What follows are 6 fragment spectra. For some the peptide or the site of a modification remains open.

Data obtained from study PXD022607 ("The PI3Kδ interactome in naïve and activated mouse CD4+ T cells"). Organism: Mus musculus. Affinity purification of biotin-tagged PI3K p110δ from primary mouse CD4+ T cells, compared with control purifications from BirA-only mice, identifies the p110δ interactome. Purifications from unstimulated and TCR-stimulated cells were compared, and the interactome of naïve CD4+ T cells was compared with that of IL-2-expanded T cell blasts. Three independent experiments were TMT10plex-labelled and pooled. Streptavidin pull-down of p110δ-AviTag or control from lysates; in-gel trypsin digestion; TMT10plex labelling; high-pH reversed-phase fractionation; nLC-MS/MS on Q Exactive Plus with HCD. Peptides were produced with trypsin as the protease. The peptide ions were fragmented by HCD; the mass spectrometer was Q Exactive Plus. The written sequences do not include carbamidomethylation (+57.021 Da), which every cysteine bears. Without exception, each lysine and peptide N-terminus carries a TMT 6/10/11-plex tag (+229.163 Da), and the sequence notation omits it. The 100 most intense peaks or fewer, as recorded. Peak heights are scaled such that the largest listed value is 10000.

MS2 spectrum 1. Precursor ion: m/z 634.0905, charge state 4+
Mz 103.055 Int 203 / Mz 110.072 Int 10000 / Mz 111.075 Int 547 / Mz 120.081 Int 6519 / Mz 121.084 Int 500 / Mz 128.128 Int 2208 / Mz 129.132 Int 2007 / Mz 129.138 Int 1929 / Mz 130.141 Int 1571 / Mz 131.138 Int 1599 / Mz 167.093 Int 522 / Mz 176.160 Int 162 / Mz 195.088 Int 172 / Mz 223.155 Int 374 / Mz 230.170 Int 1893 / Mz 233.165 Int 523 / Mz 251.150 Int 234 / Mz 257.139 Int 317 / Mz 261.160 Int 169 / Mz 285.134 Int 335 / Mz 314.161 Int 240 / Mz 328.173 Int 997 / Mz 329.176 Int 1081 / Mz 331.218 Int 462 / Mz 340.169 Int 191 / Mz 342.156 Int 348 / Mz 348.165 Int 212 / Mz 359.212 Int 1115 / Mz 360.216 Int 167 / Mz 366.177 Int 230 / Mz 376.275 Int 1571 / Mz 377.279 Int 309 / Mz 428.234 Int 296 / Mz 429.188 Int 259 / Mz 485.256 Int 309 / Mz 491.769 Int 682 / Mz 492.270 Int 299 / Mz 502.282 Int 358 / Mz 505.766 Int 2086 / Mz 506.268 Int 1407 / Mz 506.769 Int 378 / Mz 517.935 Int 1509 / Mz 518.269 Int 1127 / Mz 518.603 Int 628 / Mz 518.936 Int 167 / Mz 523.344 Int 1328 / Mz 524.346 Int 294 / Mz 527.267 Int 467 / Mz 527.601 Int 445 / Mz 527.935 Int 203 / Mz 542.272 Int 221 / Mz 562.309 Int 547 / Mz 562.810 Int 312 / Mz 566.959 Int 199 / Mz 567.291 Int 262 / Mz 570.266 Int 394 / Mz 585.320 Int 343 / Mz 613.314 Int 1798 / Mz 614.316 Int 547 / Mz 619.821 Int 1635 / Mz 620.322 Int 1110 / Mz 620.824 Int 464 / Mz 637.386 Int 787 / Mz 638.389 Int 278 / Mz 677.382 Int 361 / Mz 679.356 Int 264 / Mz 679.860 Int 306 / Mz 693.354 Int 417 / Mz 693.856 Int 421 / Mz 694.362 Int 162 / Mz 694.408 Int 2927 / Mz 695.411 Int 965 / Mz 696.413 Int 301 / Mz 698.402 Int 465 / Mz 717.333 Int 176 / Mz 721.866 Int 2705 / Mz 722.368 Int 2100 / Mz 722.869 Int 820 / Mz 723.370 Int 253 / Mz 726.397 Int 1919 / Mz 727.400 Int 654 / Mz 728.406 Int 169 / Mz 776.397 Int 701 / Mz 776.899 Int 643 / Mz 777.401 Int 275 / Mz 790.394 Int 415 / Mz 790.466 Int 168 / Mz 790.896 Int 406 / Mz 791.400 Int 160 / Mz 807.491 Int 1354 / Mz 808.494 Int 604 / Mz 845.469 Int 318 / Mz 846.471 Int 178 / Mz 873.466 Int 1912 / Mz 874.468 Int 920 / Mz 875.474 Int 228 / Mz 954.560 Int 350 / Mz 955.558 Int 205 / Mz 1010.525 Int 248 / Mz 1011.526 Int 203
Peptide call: ES[Dehydrated]GQLFHIDFGHFLGNFK (fairly confident, 85%)
What each peak is: Imm-H (110.072) | Imm-H isotope (111.075) | Imm-F (120.081) | Imm-F isotope (121.084) | reporter ion (128.128) | reporter ion (129.132) | reporter ion (129.138) | reporter ion (130.141) | reporter ion (131.138) | GH-CO internal (167.093) | GH internal (195.088) | HI-CO internal (223.155) | whole tag (230.170) | LF-CO internal (233.165) | HI internal (251.150) | FH-CO internal (257.139) | LF internal (261.160) | FH internal (285.134) | a1 (331.218) | FGH internal (342.156) | b1 (359.212) | b1 isotope (360.216) | HID internal (366.177) | y1 (376.275) | y1 isotope (377.279) | b2 (428.234) | b3 (485.256) | b7(2+) (505.766) | b7(2+) isotope (506.268) | b7(2+) 2nd isotope (506.769) | y2 (523.344) | y2 isotope (524.346) | b12(3+) (527.267) | b12(3+) isotope (527.601) | b12(3+) 2nd isotope (527.935) | b8(2+) (562.309) | b8(2+) isotope (562.810) | a4 (585.320) | b4 (613.314) | b4 isotope (614.316) | b9(2+) (619.821) | b9(2+) isotope (620.322) | b9(2+) 2nd isotope (620.824) | y3 (637.386) | y3 isotope (638.389) | y4-NH3 (677.382) | b10(2+) (693.354) | b10(2+) isotope (693.856) | b10(2+) 2nd isotope (694.362) | y4 (694.408) | y4 isotope (695.411) | y4 2nd isotope (696.413) | a5 (698.402) | b11(2+) (721.866) | b11(2+) isotope (722.368) | b11(2+) 2nd isotope (722.869) | b11(2+) 3rd isotope (723.370) | b5 (726.397) | b5 isotope (727.400) | b5 2nd isotope (728.406) | b12(2+) (790.394) | y5-NH3 (790.466) | b12(2+) isotope (790.896) | b12(2+) 2nd isotope (791.400) | y5 (807.491) | y5 isotope (808.494) | a6 (845.469) | a6 isotope (846.471) | b6 (873.466) | b6 isotope (874.468) | b6 2nd isotope (875.474) | y6 (954.560) | y6 isotope (955.558) | b7 (1010.525) | b7 isotope (1011.526)

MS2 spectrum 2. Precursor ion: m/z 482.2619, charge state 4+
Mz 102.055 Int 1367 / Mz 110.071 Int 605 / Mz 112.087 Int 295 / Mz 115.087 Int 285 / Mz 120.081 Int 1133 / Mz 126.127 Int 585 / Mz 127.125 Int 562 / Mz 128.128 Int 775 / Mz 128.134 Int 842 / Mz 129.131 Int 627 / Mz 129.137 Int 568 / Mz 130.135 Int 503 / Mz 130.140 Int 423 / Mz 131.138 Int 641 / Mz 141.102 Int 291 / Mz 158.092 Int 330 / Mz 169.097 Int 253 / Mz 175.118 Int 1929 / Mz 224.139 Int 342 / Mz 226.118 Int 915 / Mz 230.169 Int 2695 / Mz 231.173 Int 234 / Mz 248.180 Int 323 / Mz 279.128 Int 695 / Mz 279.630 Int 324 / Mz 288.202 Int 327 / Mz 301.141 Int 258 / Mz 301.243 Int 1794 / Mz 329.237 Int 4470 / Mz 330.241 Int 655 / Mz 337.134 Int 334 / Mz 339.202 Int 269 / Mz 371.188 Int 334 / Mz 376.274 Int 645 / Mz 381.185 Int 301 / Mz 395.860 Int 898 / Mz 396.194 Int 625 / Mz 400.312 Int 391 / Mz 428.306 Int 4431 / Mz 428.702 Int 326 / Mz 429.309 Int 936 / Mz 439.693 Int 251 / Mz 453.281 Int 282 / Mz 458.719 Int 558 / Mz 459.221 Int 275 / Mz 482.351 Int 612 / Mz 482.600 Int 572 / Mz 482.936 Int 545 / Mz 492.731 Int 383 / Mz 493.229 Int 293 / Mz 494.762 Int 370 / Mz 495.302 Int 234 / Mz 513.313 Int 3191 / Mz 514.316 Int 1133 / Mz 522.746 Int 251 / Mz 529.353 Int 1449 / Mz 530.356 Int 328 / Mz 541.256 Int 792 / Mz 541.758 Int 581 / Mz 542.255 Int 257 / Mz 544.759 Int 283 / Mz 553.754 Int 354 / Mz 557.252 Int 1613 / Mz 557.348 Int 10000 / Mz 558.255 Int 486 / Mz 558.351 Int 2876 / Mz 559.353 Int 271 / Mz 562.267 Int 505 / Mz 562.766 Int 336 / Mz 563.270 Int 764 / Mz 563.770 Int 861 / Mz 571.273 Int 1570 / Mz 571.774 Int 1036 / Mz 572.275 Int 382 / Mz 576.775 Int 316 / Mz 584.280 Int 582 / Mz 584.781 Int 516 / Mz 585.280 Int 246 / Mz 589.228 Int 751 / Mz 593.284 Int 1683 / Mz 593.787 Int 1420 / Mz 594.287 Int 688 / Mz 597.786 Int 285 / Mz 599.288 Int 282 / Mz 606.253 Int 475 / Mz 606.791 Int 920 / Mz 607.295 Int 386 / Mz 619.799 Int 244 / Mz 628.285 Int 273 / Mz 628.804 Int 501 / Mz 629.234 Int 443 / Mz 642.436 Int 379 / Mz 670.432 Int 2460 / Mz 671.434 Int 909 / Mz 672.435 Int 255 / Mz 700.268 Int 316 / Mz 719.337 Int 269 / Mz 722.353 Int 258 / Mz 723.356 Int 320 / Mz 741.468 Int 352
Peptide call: VVEIAPATHLDPQLR plus a calcium ion in place of two protons (+37.947 Da), site not determined (fairly confident, 90%)
What each peak is: Imm-E (102.055) | Imm-H (110.071) | Imm-R-NH3 (112.087) | reporter ion (126.127) | reporter ion (127.125) | reporter ion (128.128) | reporter ion (128.134) | reporter ion (129.131) | reporter ion (129.137) | reporter ion (130.135) | reporter ion (130.140) | reporter ion (131.138) | AP-CO internal (141.102) | y1-NH3 (158.092) | AP internal (169.097) | y1 (175.118) | PQ internal (226.118) | whole tag (230.169) | whole tag isotope (231.173) | y2 (288.202) | a1 (301.243) | b1 (329.237) | b1 isotope (330.241) | PQL internal (339.202) | y6-H2O(2+) (381.185) | y10(3+) (395.860) | y10(3+) isotope (396.194) | a2 (400.312) | b2 (428.306) | b2 isotope (429.309) | y7(2+) (458.719) | y7(2+) isotope (459.221) | y4-H2O (495.302) | y4 (513.313) | y4 isotope (514.316) | a3 (529.353) | a3 isotope (530.356) | y9(2+) (544.759) | b3 (557.348) | b3 isotope (558.351) | b3 2nd isotope (559.353) | y10-H2O(2+) (584.280) | y10-H2O(2+) isotope (584.781) | y10-H2O(2+) 2nd isotope (585.280) | y10(2+) (593.284) | y10(2+) isotope (593.787) | y10(2+) 2nd isotope (594.287) | y11-H2O(2+) (619.799) | y11(2+) (628.804) | a4 (642.436) | b4 (670.432) | b4 isotope (671.434) | b4 2nd isotope (672.435) | b5 (741.468)

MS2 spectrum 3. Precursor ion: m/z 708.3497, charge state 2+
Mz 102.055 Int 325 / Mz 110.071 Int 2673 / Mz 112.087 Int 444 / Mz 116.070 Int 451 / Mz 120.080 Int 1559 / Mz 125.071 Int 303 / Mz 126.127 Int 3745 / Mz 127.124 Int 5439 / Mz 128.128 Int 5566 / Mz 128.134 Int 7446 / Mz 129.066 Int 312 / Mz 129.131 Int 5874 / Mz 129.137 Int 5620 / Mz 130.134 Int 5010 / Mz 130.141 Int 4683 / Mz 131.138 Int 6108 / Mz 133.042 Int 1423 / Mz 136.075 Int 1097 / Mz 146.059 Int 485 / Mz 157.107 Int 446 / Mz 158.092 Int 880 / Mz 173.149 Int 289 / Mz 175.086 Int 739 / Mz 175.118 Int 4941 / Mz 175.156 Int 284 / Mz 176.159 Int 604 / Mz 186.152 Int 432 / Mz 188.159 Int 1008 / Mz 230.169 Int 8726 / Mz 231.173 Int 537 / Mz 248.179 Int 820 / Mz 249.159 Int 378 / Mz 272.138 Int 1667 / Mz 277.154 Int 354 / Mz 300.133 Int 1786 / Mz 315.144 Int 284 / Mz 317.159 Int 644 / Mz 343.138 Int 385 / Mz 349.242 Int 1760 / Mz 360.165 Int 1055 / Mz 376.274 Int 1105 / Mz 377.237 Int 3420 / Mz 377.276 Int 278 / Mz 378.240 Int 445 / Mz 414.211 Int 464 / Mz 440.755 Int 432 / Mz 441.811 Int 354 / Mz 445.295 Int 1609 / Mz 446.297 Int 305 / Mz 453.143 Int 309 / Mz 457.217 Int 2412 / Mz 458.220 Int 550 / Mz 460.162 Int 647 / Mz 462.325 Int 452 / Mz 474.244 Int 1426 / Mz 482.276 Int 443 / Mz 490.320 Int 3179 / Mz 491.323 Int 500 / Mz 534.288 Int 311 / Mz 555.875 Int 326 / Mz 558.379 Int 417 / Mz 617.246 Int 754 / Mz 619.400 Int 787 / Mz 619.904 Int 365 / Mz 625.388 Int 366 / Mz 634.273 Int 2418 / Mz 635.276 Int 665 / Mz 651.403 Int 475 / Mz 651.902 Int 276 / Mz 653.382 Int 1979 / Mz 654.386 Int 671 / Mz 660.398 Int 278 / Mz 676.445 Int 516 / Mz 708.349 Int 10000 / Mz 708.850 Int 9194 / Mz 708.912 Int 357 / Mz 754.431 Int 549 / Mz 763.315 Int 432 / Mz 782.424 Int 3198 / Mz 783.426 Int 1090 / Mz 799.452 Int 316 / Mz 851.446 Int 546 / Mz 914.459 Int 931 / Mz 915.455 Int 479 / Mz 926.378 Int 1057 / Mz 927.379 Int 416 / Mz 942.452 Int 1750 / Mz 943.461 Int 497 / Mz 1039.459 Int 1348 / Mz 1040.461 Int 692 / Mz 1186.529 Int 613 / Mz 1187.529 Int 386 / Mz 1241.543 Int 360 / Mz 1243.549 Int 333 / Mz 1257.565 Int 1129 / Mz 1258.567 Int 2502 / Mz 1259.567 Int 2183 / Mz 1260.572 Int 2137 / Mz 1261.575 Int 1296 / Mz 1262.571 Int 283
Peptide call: FLYECPW[Oxidation]R (leaning, 75%)
What each peak is: Imm-E (102.055) | Imm-R-NH3 (112.087) | Imm-F (120.080) | reporter ion (126.127) | reporter ion (127.124) | reporter ion (128.128) | reporter ion (128.134) | reporter ion (129.131) | reporter ion (129.137) | reporter ion (130.134) | reporter ion (130.141) | reporter ion (131.138) | Imm-C(cam) (133.042) | Imm-Y (136.075) | y1-H2O (157.107) | y1-NH3 (158.092) | y1 (175.118) | whole tag (230.169) | whole tag isotope (231.173) | LY-CO internal (249.159) | PW[Oxidation]-CO internal (272.138) | LY internal (277.154) | PW[Oxidation] internal (300.133) | a1 (349.242) | y2-NH3 (360.165) | b1 (377.237) | b1 isotope (378.240) | YEC internal (453.143) | y3-NH3 (457.217) | y3-NH3 isotope (458.220) | CPW[Oxidation] internal (460.162) | a2 (462.325) | y3 (474.244) | b2 (490.320) | b2 isotope (491.323) | y4-NH3 (617.246) | a3 (625.388) | y4 (634.273) | y4 isotope (635.276) | b3 (653.382) | b3 isotope (654.386) | precursor(2+) (708.349) | precursor(2+) isotope (708.850) | a4 (754.431) | y5 (763.315) | b4 (782.424) | b4 isotope (783.426) | a5 (914.459) | a5 isotope (915.455) | y6 (926.378) | y6 isotope (927.379) | b5 (942.452) | b5 isotope (943.461) | y7 (1039.459) | y7 isotope (1040.461)

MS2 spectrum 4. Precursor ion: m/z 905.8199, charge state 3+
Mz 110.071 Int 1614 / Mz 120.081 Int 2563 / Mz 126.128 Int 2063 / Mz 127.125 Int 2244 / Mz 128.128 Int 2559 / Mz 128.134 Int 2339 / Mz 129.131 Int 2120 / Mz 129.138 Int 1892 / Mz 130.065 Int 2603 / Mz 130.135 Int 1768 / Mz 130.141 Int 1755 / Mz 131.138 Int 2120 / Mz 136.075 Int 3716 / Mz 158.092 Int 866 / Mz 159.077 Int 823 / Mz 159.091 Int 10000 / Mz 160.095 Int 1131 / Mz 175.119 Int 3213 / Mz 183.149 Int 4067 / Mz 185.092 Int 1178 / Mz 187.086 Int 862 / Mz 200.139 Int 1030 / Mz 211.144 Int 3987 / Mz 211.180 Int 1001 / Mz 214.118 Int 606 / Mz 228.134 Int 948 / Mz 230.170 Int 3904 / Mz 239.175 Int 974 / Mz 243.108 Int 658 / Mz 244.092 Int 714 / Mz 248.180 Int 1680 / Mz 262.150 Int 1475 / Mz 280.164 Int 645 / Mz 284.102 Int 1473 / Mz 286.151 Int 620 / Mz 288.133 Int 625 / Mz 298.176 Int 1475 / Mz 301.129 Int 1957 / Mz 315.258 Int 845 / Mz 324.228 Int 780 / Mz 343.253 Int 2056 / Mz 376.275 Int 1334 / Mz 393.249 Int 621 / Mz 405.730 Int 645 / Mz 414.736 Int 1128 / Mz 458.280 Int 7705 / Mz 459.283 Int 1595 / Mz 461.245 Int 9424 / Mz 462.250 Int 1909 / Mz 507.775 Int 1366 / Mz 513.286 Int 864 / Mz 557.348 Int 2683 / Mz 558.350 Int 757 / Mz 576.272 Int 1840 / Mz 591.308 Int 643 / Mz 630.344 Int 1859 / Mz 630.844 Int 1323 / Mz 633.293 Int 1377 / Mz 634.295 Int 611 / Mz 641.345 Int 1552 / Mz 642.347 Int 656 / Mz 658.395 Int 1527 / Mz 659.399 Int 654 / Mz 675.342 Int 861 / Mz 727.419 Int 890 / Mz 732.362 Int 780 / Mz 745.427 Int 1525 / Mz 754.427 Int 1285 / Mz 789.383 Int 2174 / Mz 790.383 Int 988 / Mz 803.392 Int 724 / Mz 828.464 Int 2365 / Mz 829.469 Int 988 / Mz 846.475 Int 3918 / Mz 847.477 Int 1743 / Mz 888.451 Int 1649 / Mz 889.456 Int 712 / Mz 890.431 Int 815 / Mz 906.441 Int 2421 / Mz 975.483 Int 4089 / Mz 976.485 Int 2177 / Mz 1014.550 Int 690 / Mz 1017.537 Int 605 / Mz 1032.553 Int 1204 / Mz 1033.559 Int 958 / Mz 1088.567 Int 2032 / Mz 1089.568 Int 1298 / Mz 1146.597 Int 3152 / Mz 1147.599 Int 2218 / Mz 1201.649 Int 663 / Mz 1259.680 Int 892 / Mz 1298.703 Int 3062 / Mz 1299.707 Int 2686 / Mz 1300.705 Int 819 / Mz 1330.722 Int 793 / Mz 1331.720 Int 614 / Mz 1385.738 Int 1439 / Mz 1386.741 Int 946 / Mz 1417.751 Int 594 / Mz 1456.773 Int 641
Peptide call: LN[Deamidated]VTSTWNLASPLLSVNVDGTQR (confident, 99%)
What each peak is: reporter ion (126.128) | reporter ion (127.125) | reporter ion (128.128) | reporter ion (128.134) | reporter ion (129.131) | reporter ion (129.138) | reporter ion (130.135) | reporter ion (130.141) | reporter ion (131.138) | y1-NH3 (158.092) | AS internal (159.077) | Imm-W (159.091) | Imm-W isotope (160.095) | y1 (175.119) | PL-CO internal (183.149) | SP internal (185.092) | NL-CO internal (200.139) | PL internal (211.144) | VN internal (214.118) | NL internal (228.134) | whole tag (230.170) | SPL-H2O internal (280.164) | y2-NH3 (286.151) | TW internal (288.133) | SPL internal (298.176) | WN internal (301.129) | a1 (315.258) | PLL internal (324.228) | b1 (343.253) | b2 (458.280) | b2 isotope (459.283) | y4 (461.245) | y4 isotope (462.250) | b3 (557.348) | b3 isotope (558.350) | y5 (576.272) | y12-NH3(2+) (641.345) | b4 (658.395) | b4 isotope (659.399) | y6 (675.342) | b5-H2O (727.419) | b5 (745.427) | y7 (789.383) | y7 isotope (790.383) | b6-H2O (828.464) | b6-H2O isotope (829.469) | b6 (846.475) | b6 isotope (847.477) | y8 (888.451) | y8 isotope (889.456) | y9 (975.483) | y9 isotope (976.485) | b7-H2O (1014.550) | b7 (1032.553) | b7 isotope (1033.559) | y10 (1088.567) | y10 isotope (1089.568) | b8 (1146.597) | b8 isotope (1147.599) | y11 (1201.649) | b9 (1259.680) | y12 (1298.703) | y12 isotope (1299.707) | y12 2nd isotope (1300.705) | b10 (1330.722) | b10 isotope (1331.720) | y13 (1385.738) | y13 isotope (1386.741) | b11 (1417.751) | y14 (1456.773)

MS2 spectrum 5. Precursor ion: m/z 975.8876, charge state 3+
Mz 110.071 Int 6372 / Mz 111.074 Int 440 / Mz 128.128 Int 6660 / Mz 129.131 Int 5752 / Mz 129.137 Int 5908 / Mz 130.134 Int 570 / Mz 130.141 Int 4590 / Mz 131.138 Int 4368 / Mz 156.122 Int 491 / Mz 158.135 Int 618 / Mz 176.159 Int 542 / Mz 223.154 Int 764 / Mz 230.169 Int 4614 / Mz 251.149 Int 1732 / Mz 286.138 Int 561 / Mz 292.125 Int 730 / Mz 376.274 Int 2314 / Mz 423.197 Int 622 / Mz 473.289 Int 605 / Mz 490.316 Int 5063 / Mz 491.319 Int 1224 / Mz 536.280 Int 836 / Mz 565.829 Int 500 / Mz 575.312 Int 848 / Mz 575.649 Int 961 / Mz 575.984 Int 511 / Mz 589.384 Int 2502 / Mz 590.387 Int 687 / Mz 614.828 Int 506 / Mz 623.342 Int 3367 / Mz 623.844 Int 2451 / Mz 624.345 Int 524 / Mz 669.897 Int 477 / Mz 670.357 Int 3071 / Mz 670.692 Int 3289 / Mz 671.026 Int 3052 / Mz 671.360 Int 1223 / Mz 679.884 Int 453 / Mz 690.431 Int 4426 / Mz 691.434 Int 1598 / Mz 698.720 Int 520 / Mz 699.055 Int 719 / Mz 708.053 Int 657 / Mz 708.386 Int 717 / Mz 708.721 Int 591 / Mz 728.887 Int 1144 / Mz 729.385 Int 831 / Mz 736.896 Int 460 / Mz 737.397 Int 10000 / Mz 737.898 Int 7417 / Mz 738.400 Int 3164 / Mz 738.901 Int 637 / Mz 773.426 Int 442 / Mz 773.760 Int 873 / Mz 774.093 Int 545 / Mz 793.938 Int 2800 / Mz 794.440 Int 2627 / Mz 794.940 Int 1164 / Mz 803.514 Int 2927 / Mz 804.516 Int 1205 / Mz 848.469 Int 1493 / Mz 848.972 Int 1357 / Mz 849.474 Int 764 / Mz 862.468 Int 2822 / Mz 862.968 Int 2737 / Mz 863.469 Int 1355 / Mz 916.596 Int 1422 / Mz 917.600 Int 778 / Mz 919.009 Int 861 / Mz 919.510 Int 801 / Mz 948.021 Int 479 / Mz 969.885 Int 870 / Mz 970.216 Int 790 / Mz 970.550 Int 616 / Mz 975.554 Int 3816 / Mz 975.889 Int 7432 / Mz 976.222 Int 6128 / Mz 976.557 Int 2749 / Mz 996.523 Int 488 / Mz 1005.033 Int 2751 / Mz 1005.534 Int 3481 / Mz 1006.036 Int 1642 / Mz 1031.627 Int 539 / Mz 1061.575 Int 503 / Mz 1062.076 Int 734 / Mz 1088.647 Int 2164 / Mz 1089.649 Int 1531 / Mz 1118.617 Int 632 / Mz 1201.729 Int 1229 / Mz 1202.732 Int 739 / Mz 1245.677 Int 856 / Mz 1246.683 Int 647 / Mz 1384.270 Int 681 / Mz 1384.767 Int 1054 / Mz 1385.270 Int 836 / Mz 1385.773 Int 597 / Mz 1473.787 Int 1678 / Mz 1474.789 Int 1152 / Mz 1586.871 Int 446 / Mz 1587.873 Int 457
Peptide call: KEREEDIDLHLGDILTVNK as its M+1 isotope (confident, 99%)
What each peak is: Imm-H (110.071) | Imm-H isotope (111.074) | reporter ion (128.128) | reporter ion (129.131) | reporter ion (129.137) | reporter ion (130.134) | reporter ion (130.141) | reporter ion (131.138) | LH-CO internal (223.154) | whole tag (230.169) | LH internal (251.149) | LGD internal (286.138) | y1 (376.274) | HLGD internal (423.197) | y2-NH3 (473.289) | y2 (490.316) | y2 isotope (491.319) | b5(2+) (565.829) | y3 (589.384) | y3 isotope (590.387) | b6-NH3(2+) (614.828) | b6(2+) (623.342) | b6(2+) isotope (623.844) | b6(2+) 2nd isotope (624.345) | y10(2+) (669.897) | b7(2+) (679.884) | y4 (690.431) | y4 isotope (691.434) | b8-NH3(2+) (728.887) | b8-NH3(2+) isotope (729.385) | b8(2+) (737.397) | b8(2+) isotope (737.898) | b8(2+) 2nd isotope (738.400) | b8(2+) 3rd isotope (738.901) | b9(2+) (793.938) | b9(2+) isotope (794.440) | b9(2+) 2nd isotope (794.940) | y5 (803.514) | y5 isotope (804.516) | b10(2+) (862.468) | b10(2+) isotope (862.968) | b10(2+) 2nd isotope (863.469) | y6 (916.596) | y6 isotope (917.600) | b11(2+) (919.009) | b11(2+) isotope (919.510) | precursor-NH3(3+) (969.885) | precursor-NH3(3+) isotope (970.216) | precursor-NH3(3+) 2nd isotope (970.550) | precursor(3+) (975.554) | precursor(3+) isotope (975.889) | precursor(3+) 2nd isotope (976.222) | precursor(3+) 3rd isotope (976.557) | b13-NH3(2+) (996.523) | b13(2+) (1005.033) | b13(2+) isotope (1005.534) | b13(2+) 2nd isotope (1006.036) | y7 (1031.627) | b14(2+) (1061.575) | b14(2+) isotope (1062.076) | y8 (1088.647) | y8 isotope (1089.649) | y9 (1201.729) | y9 isotope (1202.732) | b6 (1245.677) | b6 isotope (1246.683) | b8 (1473.787) | b8 isotope (1474.789) | b9 (1586.871) | b9 isotope (1587.873)

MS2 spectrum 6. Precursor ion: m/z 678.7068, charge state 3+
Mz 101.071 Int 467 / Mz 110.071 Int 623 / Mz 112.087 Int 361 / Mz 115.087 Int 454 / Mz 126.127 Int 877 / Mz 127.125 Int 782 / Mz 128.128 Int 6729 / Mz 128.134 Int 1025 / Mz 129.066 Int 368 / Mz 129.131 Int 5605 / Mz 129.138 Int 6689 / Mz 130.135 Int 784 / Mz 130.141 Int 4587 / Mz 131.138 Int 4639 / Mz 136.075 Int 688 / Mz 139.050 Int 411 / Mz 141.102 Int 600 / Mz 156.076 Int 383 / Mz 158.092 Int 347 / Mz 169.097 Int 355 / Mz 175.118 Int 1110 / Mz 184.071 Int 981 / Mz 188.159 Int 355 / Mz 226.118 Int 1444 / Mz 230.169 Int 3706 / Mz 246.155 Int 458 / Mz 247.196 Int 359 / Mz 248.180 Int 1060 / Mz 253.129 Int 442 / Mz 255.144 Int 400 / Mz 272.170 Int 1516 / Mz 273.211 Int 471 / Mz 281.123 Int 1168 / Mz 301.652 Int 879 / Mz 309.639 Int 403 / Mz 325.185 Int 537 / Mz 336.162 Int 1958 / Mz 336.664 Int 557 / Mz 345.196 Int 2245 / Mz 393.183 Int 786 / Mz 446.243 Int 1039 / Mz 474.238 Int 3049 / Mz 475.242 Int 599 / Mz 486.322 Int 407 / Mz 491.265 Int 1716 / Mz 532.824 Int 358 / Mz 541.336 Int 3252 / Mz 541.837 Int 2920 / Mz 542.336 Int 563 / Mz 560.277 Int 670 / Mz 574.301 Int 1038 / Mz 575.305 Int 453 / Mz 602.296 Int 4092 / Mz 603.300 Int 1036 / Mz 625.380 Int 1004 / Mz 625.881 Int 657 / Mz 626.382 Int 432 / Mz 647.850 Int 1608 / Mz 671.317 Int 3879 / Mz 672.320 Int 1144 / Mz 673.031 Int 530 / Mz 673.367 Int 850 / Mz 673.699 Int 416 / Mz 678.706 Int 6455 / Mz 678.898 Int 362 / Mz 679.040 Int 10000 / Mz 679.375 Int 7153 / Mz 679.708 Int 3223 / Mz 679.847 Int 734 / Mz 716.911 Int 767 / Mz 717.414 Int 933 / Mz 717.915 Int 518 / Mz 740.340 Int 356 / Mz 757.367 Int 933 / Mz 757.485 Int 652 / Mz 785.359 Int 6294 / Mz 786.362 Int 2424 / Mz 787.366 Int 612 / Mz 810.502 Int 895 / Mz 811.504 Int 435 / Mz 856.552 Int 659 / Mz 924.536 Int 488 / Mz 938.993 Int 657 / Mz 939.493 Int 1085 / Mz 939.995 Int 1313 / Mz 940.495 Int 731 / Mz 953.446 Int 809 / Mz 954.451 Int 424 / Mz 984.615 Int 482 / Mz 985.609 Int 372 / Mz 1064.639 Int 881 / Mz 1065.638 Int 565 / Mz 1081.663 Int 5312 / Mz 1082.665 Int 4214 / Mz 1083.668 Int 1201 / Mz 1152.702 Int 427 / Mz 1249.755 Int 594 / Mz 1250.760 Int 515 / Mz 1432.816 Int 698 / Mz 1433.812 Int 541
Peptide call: DEQS[Dehydrated]NPAPQVQKPR (fairly confident, 90%)
What each peak is: Imm-Q (101.071) | Imm-R-NH3 (112.087) | reporter ion (126.127) | reporter ion (127.125) | reporter ion (128.128) | reporter ion (128.134) | reporter ion (129.131) | reporter ion (129.138) | reporter ion (130.135) | reporter ion (130.141) | reporter ion (131.138) | PA-CO internal (141.102) | S[Dehydrated]N-CO internal (156.076) | y1-NH3 (158.092) | PA internal (169.097) | y1 (175.118) | S[Dehydrated]N internal (184.071) | PQ internal (226.118) | whole tag (230.169) | y2-NH3 (255.144) | y2 (272.170) | S[Dehydrated]NP internal (281.123) | PQV internal (325.185) | b1 (345.196) | a2 (446.243) | b2 (474.238) | b2 isotope (475.242) | QK internal (486.322) | y7-NH3(2+) (532.824) | y7(2+) (541.336) | y7(2+) isotope (541.837) | y7(2+) 2nd isotope (542.336) | a3 (574.301) | a3 isotope (575.305) | b3 (602.296) | b3 isotope (603.300) | y9(2+) (625.380) | y9(2+) isotope (625.881) | y9(2+) 2nd isotope (626.382) | b4 (671.317) | b4 isotope (672.320) | precursor-NH3(3+) (673.031) | precursor-NH3(3+) isotope (673.367) | precursor-NH3(3+) 2nd isotope (673.699) | precursor(3+) (678.706) | precursor(3+) isotope (679.040) | precursor(3+) 2nd isotope (679.375) | precursor(3+) 3rd isotope (679.708) | y11(2+) (716.911) | y11(2+) isotope (717.414) | y11(2+) 2nd isotope (717.915) | a5 (757.367) | y4 (757.485) | b5 (785.359) | b5 isotope (786.362) | b5 2nd isotope (787.366) | PQVQK internal (810.502) | PQVQK internal isotope (811.504) | y5 (856.552) | b7 (953.446) | b7 isotope (954.451) | y6 (984.615) | y6 isotope (985.609) | y7-NH3 (1064.639) | y7-NH3 isotope (1065.638) | y7 (1081.663) | y7 isotope (1082.665) | y7 2nd isotope (1083.668) | y8 (1152.702) | y9 (1249.755) | y9 isotope (1250.760) | y11 (1432.816) | y11 isotope (1433.812)